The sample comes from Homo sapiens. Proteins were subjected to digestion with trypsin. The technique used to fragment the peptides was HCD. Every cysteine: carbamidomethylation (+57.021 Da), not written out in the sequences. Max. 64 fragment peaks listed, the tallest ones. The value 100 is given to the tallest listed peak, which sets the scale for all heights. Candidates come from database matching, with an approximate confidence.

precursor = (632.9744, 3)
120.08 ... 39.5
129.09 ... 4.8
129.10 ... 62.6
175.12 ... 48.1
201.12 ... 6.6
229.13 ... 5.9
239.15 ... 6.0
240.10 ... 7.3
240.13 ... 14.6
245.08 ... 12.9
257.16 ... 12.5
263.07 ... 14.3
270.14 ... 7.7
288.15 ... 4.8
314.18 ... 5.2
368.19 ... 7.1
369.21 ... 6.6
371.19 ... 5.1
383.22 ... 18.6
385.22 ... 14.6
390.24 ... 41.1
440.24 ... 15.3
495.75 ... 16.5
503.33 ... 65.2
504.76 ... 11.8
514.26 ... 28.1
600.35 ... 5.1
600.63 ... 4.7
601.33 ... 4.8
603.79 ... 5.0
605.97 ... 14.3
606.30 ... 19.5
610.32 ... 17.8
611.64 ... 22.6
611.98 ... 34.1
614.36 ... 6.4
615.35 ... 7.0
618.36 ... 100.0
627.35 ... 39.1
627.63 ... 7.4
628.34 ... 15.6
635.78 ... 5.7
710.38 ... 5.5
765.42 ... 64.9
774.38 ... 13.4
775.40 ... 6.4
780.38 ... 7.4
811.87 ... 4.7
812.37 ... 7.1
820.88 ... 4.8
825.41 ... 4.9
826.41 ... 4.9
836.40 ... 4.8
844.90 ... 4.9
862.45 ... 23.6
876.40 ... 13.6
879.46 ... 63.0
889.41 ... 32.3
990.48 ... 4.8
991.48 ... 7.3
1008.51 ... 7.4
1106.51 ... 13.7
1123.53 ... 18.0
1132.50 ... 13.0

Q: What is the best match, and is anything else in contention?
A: KQQELM[Oxidation]DENFDLSKR (99%)

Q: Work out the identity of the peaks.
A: 120.08 -> b(2)-H2O++, 175.12 -> y(1), 201.12 -> int. LS, 239.15 -> b(2)-H2O, 240.13 -> b(2)-NH3, 245.08 -> int. DE, 257.16 -> b(2), 263.07 -> int. M[Oxidation]D, 314.18 -> b(5)++, 368.19 -> b(3)-NH3, 371.19 -> int. QEL, 383.22 -> y(6)++, 385.22 -> b(3), 390.24 -> y(3), 440.24 -> y(7)++, 495.75 -> y(8)-H2O++, 503.33 -> y(4), 504.76 -> y(8)++, 514.26 -> b(4), 600.35 -> y(5)-H2O, 601.33 -> y(5)-NH3, 603.79 -> y(10)-CH4SO++, 610.32 -> b(5)-NH3, 611.64 -> precursor-CH4SO+++, 611.98 -> precursor-CH4SO+++ iso1, 618.36 -> y(5), 627.35 -> b(5), 635.78 -> y(10)++, 710.38 -> b(6)-CH4SO, 765.42 -> y(6), 774.38 -> b(6), 811.87 -> y(13)-H2O++, 812.37 -> y(13)-NH3++, 820.88 -> y(13)++, 825.41 -> b(7)-CH4SO, 826.41 -> b(7)-CH4SO iso1, 862.45 -> y(7)-NH3, 876.40 -> y(14)-NH3++, 879.46 -> y(7), 889.41 -> b(7), 990.48 -> y(8)-H2O, 991.48 -> y(8)-NH3, 1008.51 -> y(8), 1106.51 -> y(9)-NH3, 1123.53 -> y(9), 1132.50 -> b(9)

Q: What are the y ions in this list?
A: y1, y3, y4, y5, y6, y7, y8, y9, y10 and y13.

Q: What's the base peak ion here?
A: The peak at m/z 618.36 is assigned to y(5), which represents the last 5 residues (DLSKR), charge 1+.

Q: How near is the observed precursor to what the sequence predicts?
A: Calculated m/z 632.9755 implies an error of -1.8 ppm.

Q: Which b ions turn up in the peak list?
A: b2, b3, b4, b5, b6, b7 and b9.